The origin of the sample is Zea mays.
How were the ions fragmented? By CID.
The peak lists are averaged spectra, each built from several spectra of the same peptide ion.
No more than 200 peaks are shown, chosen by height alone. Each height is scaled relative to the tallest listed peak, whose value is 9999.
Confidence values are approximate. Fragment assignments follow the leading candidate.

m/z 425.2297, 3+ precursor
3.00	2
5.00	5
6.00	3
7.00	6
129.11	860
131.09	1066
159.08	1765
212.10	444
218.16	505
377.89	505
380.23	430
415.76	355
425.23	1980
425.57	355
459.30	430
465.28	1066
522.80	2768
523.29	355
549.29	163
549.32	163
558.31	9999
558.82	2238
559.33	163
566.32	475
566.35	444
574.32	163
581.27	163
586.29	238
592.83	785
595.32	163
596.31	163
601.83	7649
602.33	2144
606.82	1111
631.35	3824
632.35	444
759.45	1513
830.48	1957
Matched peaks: 218.16 -> y2+ +AK, 459.30 -> y5+ +AAV, 574.32 -> y6+ +D, 631.35 -> y7+ +G, 759.45 -> y8+ +K, 380.23 -> y8++, 830.48 -> y9+ +A, 465.28 -> y10++ +V, 522.80 -> y11++ +D, 558.31 -> y12++ +A, 601.83 -> y13++ +S, 159.08 -> b2+ +AS, 549.32 -> y12-H2O++, 592.83 -> y13-H2O++, 212.10 -> b3-H2O+, 131.09 -> a2+, 425.23 -> precursor+++, 425.57 -> precursor+++ iso1, 558.82 -> y12++ iso1, 559.33 -> y12++ iso2, 602.33 -> y13++ iso1, 632.35 -> y7+ iso1
Putative peptide: ASADVAKGDAAVAK
Match probability: 0.99
Modified residues: none; Chemical formula: C53H92N16O20; Calculated monoisotopic mass: 1272.6674 Da; Backbone bonds with an ion: 10 of 13